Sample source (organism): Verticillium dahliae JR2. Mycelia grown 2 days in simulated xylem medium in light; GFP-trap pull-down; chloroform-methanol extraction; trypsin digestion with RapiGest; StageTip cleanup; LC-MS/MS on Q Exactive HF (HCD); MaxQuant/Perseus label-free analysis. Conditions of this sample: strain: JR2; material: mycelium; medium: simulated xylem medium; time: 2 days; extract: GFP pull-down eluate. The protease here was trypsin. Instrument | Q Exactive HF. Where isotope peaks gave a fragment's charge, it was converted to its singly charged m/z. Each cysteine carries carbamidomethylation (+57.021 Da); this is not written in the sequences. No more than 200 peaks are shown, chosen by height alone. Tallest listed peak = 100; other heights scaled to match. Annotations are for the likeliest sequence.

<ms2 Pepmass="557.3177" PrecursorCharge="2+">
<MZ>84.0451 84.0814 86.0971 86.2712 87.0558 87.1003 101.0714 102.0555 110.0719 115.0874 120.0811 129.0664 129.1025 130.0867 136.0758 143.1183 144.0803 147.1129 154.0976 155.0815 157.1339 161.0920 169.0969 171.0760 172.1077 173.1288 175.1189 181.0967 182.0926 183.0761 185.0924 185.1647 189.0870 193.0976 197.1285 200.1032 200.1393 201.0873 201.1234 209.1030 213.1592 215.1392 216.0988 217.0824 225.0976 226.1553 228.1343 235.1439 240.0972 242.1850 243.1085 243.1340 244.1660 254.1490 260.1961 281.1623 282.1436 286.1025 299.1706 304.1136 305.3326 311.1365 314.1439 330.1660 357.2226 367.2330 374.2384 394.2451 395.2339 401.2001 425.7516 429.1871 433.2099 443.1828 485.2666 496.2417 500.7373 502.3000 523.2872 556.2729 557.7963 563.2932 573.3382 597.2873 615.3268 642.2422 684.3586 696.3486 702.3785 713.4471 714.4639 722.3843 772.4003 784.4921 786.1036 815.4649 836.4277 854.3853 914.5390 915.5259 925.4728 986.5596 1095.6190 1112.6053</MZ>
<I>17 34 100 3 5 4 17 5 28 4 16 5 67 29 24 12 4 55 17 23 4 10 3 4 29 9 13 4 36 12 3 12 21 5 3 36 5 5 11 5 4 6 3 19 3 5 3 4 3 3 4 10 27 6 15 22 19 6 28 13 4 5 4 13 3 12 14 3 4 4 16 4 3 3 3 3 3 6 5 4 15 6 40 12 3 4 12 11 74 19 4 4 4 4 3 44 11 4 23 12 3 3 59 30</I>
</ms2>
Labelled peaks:
- y_1 +K, 147.1129
- y_2 +I, 260.1961
- y_3 +N, 374.2384
- y_4 +Q, 502.3000
- y_5 +A, 573.3382
- y_6 +E, 702.3785
- y_7 +I, 815.4649
- y_8 +V, 914.5390
- b_2 +QA, 200.1032
- b_3 +V, 299.1706
- y_1-H2O, 129.1025
- y_1-NH3, 130.0867
- y_2-H2O, 242.1850
- y_4-NH3, 485.2666
- y_6-H2O, 684.3586
- b_2-H2O, 182.0926
- b_2-NH3, 183.0761
- b_3-H2O, 281.1623
- b_3-NH3, 282.1436
- b_4-H2O, 394.2451
- b_4-NH3, 395.2339
- b_5-H2O, 523.2872
- b_7-H2O, 722.3843
- b_8-H2O, 836.4277
- a_1, 101.0714
- a_2, 172.1077
- internal VI-CO, 185.1647
- internal NI-CO, 200.1393
- internal EA, 201.0873
- internal VI, 213.1592
- internal IE-CO, 215.1392
- internal NI, 228.1343
- internal QN, 243.1085
- internal IE, 243.1340
- internal AQN, 314.1439
- immonium E-H2O, 84.0451
- immonium K-NH3, 84.0814
- immonium L/I, 86.0971
- immonium N, 87.0558
- immonium E, 102.0555
- immonium L/I M+1, 87.1003
Interpretation: QAVIEAQNIK
Estimated confidence: 99%
Close rivals: none
Mods: none
Chemical formula: C48H84N14O16
Theoretical neutral mass: 1112.6190 Da
Matched intensity: 58%
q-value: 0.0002
Protein's organism: Verticillium dahliae
Neutral mass: 1112.621 Da